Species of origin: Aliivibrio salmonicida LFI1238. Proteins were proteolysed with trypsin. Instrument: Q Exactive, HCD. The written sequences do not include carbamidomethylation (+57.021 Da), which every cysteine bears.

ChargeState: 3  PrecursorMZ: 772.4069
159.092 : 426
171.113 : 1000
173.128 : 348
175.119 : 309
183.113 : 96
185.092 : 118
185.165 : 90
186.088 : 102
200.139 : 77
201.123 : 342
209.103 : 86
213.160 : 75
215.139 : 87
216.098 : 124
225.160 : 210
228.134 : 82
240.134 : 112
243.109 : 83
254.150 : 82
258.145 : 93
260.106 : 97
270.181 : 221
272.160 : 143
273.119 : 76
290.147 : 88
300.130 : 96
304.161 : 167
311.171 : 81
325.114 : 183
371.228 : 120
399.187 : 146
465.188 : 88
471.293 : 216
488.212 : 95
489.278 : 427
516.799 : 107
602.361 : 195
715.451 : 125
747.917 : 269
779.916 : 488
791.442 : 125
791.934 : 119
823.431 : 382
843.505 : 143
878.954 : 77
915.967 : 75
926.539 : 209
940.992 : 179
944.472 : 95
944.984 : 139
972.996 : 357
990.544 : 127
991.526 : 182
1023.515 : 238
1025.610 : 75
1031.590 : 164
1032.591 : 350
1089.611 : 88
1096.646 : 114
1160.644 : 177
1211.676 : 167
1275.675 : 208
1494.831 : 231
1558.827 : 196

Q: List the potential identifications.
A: VAVTGGGQSPSVDAVM(+15.99)QLIGKER
ID confidence: confident

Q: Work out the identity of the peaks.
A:
171.113,b2
173.128,internal-VT-CO
175.119,y1
183.113,internal-VT-H2O
185.092,internal-SP
186.088,internal-GQ
201.123,internal-VT
216.098,internal-QS
240.134,internal-KE-H2O
243.109,internal-GGQ
254.150,internal-AVT-H2O
258.145,internal-KE
270.181,b3
272.160,internal-AVT
273.119,internal-GQS
300.130,internal-GGGQ
304.161,y2
371.228,b4
399.187,internal-PSVD
489.278,y4
602.361,y5
715.451,y6
747.917,y14-CH4SO(2+)
779.916,y14(2+)
823.431,y15(2+)
843.505,y7
878.954,y16-NH3(2+)
915.967,y17(2+)
926.539,y8-CH4SO
940.992,y19-CH4SO(2+)
972.996,y19(2+)
990.544,y8
1023.515,y20(2+)
1025.610,y9-CH4SO
1089.611,y9
1096.646,y10-CH4SO
1160.644,y10
1211.676,y11-CH4SO
1275.675,y11
1494.831,y14-CH4SO
1558.827,y14

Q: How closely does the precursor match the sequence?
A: Theoretical m/z = 772.4056, thus error = +1.6 ppm.

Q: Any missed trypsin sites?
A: Yes: after K21 (1 in all).

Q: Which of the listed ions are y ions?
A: y1, y2, y4, y5, y6, y7, y8, y9, y10, y11, y14, y15, y17, y19 and y20.

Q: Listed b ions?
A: b2, b3 and b4.